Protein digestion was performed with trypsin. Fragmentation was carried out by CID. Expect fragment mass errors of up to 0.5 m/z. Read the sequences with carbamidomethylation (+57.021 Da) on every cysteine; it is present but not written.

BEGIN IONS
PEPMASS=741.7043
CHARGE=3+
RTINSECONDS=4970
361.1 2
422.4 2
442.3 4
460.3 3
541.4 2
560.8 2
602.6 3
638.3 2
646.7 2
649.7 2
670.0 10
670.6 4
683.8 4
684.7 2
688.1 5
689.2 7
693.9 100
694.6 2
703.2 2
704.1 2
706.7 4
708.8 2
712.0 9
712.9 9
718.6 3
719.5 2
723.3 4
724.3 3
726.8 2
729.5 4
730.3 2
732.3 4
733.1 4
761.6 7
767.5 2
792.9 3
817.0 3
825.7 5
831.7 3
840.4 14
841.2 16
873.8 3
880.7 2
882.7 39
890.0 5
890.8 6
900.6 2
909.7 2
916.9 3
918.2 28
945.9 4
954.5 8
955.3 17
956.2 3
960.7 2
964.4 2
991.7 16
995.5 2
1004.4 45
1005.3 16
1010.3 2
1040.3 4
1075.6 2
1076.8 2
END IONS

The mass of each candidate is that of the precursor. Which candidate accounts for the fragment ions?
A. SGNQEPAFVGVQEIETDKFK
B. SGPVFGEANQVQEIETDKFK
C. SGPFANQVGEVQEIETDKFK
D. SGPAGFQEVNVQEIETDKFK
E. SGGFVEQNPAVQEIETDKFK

Choice C (SGPFANQVGEVQEIETDKFK).

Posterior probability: 0.99
Fragment annotation: 712.0 [y12^2], 761.6 [y13^2], 825.7 [y14^2], 882.7 [y15^2], 918.2 [y16^2], 991.7 [y17^2], 1040.3 [y18^2], 693.9 [y18^3], 460.3 [b5], 840.4 [b9-18], 841.2 [b9-17]